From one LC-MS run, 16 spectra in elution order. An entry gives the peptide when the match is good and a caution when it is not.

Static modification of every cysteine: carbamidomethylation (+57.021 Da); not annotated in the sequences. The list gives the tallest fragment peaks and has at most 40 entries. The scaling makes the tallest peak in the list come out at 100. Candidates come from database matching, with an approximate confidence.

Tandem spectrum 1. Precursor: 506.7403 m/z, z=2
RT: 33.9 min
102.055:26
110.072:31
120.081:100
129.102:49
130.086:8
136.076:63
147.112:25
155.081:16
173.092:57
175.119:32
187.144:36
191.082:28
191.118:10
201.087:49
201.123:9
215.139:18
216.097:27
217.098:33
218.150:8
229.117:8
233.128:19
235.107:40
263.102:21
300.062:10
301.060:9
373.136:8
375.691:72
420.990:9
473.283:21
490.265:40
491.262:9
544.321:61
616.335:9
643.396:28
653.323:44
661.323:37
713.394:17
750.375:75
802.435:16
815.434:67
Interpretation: FDPYSQGAK
Certainty: 98%
Competing matches: none
Peak assignments: 147.112 is y1, 218.150 is y2, 490.265 is y5, 653.323 is y6, 750.375 is y7, 375.691 is y7++, 263.102 is b2, 129.102 is y1-H2O, 130.086 is y1-NH3, 201.123 is y2-NH3, 235.107 is a2, 216.097 is internal-SQ, 120.081 is imm(F), 136.076 is imm(Y)

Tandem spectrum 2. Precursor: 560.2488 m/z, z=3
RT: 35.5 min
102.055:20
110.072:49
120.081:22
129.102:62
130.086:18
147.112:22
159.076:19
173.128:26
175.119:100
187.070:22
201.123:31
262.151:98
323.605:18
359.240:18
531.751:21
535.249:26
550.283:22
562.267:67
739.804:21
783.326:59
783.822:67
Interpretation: LSDDADHGYVAASDSR
Certainty: 90%
Competing matches: none
Peak assignments: 175.119 is y1, 262.151 is y2, 535.249 is y5, 531.751 is y10++, 739.804 is y14++, 783.326 is y15++, 201.123 is b2, 173.128 is a2, 159.076 is internal-AS, 187.070 is internal-DA, 110.072 is imm(H), 783.822 is y15++ 13C

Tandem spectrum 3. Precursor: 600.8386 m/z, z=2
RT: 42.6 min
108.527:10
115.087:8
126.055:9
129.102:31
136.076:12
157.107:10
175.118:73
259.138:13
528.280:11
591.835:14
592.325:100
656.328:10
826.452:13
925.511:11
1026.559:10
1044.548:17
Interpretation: RLEEQGLVTR
Certainty: 99%
Competing matches: none
Peak assignments: 175.118 is y1, 1044.548 is y9, 528.280 is b4, 656.328 is b5, 826.452 is b7, 925.511 is b8, 1026.559 is b9, 157.107 is y1-H2O, 259.138 is y2-NH3, 591.835 is precursor-H2O++, 592.325 is precursor-NH3++

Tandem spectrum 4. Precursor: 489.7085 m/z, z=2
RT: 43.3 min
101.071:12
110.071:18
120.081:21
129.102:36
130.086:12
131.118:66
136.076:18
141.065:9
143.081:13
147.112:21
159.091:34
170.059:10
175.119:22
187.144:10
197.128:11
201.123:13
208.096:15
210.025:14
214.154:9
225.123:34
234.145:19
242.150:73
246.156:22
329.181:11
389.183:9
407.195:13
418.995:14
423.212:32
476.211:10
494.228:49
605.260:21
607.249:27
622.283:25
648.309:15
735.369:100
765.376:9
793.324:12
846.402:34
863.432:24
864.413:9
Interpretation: GGAWMDDAR
Certainty: 90%
Competing matches: none
Peak assignments: 175.119 is y1, 246.156 is y2, 476.211 is y4, 607.249 is y5, 793.324 is y6, 159.091 is imm(W)

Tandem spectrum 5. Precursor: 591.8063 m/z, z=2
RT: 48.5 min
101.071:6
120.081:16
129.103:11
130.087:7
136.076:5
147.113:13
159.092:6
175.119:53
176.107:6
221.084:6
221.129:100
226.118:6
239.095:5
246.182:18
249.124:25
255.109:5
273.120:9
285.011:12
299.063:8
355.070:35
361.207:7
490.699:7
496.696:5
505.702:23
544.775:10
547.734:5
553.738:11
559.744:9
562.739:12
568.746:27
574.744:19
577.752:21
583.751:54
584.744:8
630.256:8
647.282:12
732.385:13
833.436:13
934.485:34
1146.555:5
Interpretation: TFTTTNGVDVK
Certainty: 99%
Competing matches: none
Peak assignments: 147.113 is y1, 246.182 is y2, 361.207 is y3, 732.385 is y7, 833.436 is y8, 934.485 is y9, 249.124 is b2, 129.103 is y1-H2O, 130.087 is y1-NH3, 221.129 is a2, 255.109 is internal-TNG-H2O, 273.120 is internal-TNG, 120.081 is imm(F)

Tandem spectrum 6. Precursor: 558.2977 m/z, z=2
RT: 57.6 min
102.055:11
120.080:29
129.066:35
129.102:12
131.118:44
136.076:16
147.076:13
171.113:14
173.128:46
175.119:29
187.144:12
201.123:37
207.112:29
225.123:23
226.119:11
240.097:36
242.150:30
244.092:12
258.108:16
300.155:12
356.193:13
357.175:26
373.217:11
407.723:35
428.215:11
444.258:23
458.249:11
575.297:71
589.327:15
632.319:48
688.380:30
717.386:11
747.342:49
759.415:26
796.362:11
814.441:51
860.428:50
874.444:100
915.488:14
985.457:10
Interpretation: LQDAIMAPTR
Certainty: 99%
Competing matches: none
Peak assignments: 175.119 is y1, 373.217 is y3, 444.258 is y4, 575.297 is y5, 688.380 is y6, 759.415 is y7, 874.444 is y8, 242.150 is b2, 357.175 is b3, 428.215 is b4, 356.193 is y3-NH3, 225.123 is b2-NH3, 300.155 is internal-DAI

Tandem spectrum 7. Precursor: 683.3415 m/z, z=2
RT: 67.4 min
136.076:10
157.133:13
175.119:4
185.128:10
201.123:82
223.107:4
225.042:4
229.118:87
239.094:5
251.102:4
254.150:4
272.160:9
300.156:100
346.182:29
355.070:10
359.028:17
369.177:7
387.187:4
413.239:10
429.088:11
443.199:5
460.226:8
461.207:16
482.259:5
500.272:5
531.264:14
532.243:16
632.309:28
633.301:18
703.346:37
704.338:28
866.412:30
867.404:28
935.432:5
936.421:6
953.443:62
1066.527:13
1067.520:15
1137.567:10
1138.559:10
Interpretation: DIALSYATANGGGR
Certainty: 99%
Competing matches: none
Peak assignments: 175.119 is y1, 346.182 is y4, 460.226 is y5, 531.264 is y6, 632.309 is y7, 703.346 is y8, 866.412 is y9, 953.443 is y10, 1066.527 is y11, 1137.567 is y12, 229.118 is b2, 300.156 is b3, 413.239 is b4, 500.272 is b5, 443.199 is y5-NH3, 935.432 is y10-H2O, 936.421 is y10-NH3, 482.259 is b5-H2O, 201.123 is a2, 272.160 is a3, 157.133 is internal-IA-CO, 185.128 is internal-IA, 223.107 is internal-SY-CO, 251.102 is internal-SY, 136.076 is imm(Y)

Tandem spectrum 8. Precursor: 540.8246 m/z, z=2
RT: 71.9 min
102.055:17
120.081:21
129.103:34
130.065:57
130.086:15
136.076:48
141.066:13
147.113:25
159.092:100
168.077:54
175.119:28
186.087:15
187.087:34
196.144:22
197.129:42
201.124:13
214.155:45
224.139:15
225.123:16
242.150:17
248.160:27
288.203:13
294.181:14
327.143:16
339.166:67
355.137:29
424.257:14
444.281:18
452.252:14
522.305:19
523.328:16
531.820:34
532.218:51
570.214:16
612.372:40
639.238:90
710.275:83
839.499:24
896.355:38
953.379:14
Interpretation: QLNLAPPVTK
Certainty: 99%
Competing matches: none
Peak assignments: 147.113 is y1, 248.160 is y2, 444.281 is y4, 612.372 is y6, 839.499 is y8, 242.150 is b2, 129.103 is y1-H2O, 130.086 is y1-NH3, 523.328 is y5-H2O, 224.139 is b2-H2O, 225.123 is b2-NH3, 339.166 is b3-NH3, 452.252 is b4-NH3, 522.305 is b5-H2O, 214.155 is a2, 531.820 is precursor-H2O++, 294.181 is internal-PPV

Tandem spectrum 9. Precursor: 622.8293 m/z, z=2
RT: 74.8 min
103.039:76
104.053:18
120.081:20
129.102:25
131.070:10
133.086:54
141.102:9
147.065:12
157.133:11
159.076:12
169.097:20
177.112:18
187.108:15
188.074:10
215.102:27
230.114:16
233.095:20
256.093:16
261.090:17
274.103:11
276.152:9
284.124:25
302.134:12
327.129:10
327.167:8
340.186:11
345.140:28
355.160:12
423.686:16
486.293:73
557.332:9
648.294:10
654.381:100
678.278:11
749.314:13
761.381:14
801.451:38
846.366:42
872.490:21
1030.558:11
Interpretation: LAGELLEASEGR
Certainty: 60%
Competing matches: none
Peak assignments: 648.294 is y6, 761.381 is y7, 157.133 is a2

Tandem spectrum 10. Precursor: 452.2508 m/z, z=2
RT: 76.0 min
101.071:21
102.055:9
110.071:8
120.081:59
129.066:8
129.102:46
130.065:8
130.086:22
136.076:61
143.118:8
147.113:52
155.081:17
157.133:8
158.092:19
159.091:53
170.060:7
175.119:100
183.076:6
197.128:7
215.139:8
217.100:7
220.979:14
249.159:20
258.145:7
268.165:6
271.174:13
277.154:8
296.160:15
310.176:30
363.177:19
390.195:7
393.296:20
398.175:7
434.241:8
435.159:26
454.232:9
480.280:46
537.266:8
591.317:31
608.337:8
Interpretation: [Gln->pyro-Glu]-QALQGLYK
Certainty: 99%
Competing matches: none
Peak assignments: 147.113 is y1, 310.176 is y2, 480.280 is y4, 608.337 is y5, 183.076 is b2, 296.160 is b3, 129.102 is y1-H2O, 130.086 is y1-NH3, 591.317 is y5-NH3, 155.081 is a2, 268.165 is a3, 101.071 is imm(Q), 136.076 is imm(Y)

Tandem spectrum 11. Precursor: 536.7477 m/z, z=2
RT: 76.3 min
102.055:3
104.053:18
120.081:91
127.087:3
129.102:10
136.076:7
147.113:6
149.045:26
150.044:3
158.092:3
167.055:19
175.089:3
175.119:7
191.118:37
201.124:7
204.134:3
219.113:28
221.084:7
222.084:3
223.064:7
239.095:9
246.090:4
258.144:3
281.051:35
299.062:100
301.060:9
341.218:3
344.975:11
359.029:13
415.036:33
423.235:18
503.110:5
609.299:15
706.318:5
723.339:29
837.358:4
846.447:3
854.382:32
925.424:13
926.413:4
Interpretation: FAMNADTFR
Certainty: 99%
Competing matches: none
Peak assignments: 175.119 is y1, 423.235 is y3, 609.299 is y5, 723.339 is y6, 854.382 is y7, 925.424 is y8, 219.113 is b2, 158.092 is y1-NH3, 706.318 is y6-NH3, 837.358 is y7-NH3, 191.118 is a2, 246.090 is internal-MN, 104.053 is imm(M), 120.081 is imm(F)

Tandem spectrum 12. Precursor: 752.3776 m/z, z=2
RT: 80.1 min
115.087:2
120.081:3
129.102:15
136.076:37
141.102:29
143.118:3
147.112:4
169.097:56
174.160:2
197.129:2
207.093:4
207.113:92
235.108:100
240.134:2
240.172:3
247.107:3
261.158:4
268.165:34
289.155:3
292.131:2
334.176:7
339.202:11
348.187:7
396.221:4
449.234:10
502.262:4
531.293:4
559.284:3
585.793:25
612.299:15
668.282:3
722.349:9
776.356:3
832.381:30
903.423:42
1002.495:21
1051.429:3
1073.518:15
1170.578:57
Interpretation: AYVPAVAGYYTSNK
Certainty: 99%
Competing matches: none
Peak assignments: 147.112 is y1, 261.158 is y2, 348.187 is y3, 449.234 is y4, 612.299 is y5, 832.381 is y7, 903.423 is y8, 1002.495 is y9, 1073.518 is y10, 1170.578 is y11, 585.793 is y11++, 235.108 is b2, 334.176 is b3, 502.262 is b5, 129.102 is y1-H2O, 207.113 is a2, 141.102 is internal-PA-CO, 169.097 is internal-PA, 197.129 is internal-VP, 268.165 is internal-VPA, 292.131 is internal-AGY, 339.202 is internal-PAVA, 396.221 is internal-PAVAG, 559.284 is internal-PAVAGY, 136.076 is imm(Y)

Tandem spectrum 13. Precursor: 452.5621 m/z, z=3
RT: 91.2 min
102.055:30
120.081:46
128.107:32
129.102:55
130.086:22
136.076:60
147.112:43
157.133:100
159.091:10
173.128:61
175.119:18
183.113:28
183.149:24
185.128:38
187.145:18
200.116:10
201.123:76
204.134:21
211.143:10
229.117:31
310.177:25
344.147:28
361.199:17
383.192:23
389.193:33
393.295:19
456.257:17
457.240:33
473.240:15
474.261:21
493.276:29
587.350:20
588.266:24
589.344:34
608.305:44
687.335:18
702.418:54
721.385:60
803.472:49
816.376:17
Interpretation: IDTPIEVDYYK
Certainty: 99%
Competing matches: none
Peak assignments: 147.112 is y1, 310.177 is y2, 473.240 is y3, 588.266 is y4, 687.335 is y5, 816.376 is y6, 229.117 is b2, 129.102 is y1-H2O, 130.086 is y1-NH3, 201.123 is a2, 344.147 is internal-EVD, 102.055 is imm(E), 136.076 is imm(Y)

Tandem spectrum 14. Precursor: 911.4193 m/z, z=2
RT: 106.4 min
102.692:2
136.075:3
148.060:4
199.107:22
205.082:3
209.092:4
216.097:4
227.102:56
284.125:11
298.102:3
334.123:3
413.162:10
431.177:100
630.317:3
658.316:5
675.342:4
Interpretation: VGIQNYLQSQMEPEGE
Certainty: 90%
Competing matches: none
Peak assignments: 148.060 is y1, 205.082 is y2, 334.123 is y3, 431.177 is y4, 675.342 is b6, 413.162 is y4-H2O, 658.316 is b6-NH3, 199.107 is internal-EP-CO, 209.092 is internal-EP-H2O, 216.097 is internal-QS, 227.102 is internal-EP, 284.125 is internal-PEG, 136.075 is imm(Y)

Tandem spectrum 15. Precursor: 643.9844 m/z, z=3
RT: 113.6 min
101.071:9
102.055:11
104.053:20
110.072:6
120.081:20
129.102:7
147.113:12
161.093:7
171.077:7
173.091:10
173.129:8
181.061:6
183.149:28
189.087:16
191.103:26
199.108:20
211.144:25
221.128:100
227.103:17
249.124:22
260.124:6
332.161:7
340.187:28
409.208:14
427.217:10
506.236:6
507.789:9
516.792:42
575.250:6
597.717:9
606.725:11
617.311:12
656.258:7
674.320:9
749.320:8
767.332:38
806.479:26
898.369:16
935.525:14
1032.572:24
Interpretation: GEHSIDAGMPESFNVLVK
Certainty: 90%
Competing matches: none
Peak assignments: 147.113 is y1, 806.479 is y7, 935.525 is y8, 1032.572 is y9, 516.792 is y9++, 767.332 is b8, 898.369 is b9, 129.102 is y1-H2O, 507.789 is y9-H2O++, 506.236 is b5-H2O, 749.320 is b8-H2O, 575.250 is internal-PESFN, 102.055 is imm(E), 104.053 is imm(M), 110.072 is imm(H), 120.081 is imm(F)

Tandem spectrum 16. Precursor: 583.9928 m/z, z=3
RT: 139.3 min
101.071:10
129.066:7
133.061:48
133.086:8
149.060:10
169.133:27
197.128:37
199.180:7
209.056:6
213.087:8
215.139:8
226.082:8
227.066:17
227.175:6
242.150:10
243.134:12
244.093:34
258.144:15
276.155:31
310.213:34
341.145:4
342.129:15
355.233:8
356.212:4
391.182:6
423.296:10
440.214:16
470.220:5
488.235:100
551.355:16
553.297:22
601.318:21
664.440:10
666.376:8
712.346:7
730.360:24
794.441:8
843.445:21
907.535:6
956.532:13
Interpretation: DQPVILQLLEIPDEK
Certainty: 99%
Competing matches: none
Peak assignments: 276.155 is y2, 391.182 is y3, 488.235 is y4, 601.318 is y5, 730.360 is y6, 843.445 is y7, 956.532 is y8, 244.093 is b2, 341.145 is b3, 440.214 is b4, 553.297 is b5, 666.376 is b6, 794.441 is b7, 258.144 is y2-H2O, 470.220 is y4-H2O, 712.346 is y6-H2O, 226.082 is b2-H2O, 227.066 is b2-NH3, 169.133 is internal-PV-CO, 197.128 is internal-PV, 199.180 is internal-IL-CO, 213.087 is internal-PD, 215.139 is internal-LE-CO, 227.175 is internal-IL, 242.150 is internal-LQ, 243.134 is internal-LE, 310.213 is internal-PVI, 342.129 is internal-PDE, 355.233 is internal-ILQ, 423.296 is internal-PVIL, 551.355 is internal-PVILQ, 664.440 is internal-PVILQL, 101.071 is imm(Q)

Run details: Digestion of the proteins employed trypsin. Tandem mass spectra were obtained on Q Exactive HF by means of HCD fragmentation.